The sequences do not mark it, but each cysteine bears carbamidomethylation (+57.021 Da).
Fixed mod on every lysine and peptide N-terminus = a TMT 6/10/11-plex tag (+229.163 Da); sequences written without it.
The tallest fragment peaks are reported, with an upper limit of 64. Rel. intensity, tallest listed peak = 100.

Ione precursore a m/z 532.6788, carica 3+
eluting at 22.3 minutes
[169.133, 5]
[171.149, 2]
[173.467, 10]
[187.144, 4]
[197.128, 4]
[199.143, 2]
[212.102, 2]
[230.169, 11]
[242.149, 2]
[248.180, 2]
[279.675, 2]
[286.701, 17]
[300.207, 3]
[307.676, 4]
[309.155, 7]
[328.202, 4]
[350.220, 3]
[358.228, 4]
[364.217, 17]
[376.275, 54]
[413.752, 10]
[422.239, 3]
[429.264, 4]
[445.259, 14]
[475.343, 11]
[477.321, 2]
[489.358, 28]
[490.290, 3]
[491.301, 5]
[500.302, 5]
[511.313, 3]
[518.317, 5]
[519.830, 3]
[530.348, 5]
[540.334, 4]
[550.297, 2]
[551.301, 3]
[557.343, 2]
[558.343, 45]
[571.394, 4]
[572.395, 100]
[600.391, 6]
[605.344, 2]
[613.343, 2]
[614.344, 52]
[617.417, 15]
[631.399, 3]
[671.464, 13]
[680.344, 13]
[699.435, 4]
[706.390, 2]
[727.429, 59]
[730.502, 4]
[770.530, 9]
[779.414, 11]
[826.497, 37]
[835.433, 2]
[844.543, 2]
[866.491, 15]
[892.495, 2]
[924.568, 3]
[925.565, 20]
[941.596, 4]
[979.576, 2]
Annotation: {"376.275": "y1", "475.343": "y2", "572.395": "y3", "286.701": "y3^2", "671.464": "y4", "770.530": "y5", "358.228": "b1", "429.264": "b2", "500.302": "b3", "614.344": "b4", "727.429": "b5", "826.497": "b6", "925.565": "b7", "699.435": "a5", "169.133": "internal-VP-28", "171.149": "internal-VV-28", "197.128": "internal-VP", "199.143": "internal-VV", "230.169": "whole tag"}
Top candidate: QAANIVVVPVK
ID confidence: confident, 99%
Modifications: only the fixed ones
Formula: C68[13C]8H132N16[15N]2O18
Explained intensity: 59%
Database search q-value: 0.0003
Protein: Uncharacterized protein (CTHT_0004720, G0RXY4)
Species: Chaetomium thermophilum
Precursor neutral mass: 1595.015 Da
Likely also present: QSLPPNLQIK/3 at m/z 532.67, with b2 445.259, y2 489.358, b3 558.343, y3 617.417, y4 730.502, y5 844.543, b6 866.491, y6 941.596, b7 979.576

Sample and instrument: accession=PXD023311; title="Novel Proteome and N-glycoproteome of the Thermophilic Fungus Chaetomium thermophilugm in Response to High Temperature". This sample is of Thermochaetoides thermophila origin. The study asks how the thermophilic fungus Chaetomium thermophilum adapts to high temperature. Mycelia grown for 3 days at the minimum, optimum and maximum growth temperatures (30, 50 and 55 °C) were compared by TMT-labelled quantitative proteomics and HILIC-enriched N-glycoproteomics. The sample: strain: CGMCC 3.17990; material: mycelium; medium: CCM medium; time: 3 days growth; temperature: 30, 50 and 55 °C mixed in one TMT set; fraction: 4. Proteins were proteolysed with trypsin. Acquisition: HCD on Q Exactive Plus.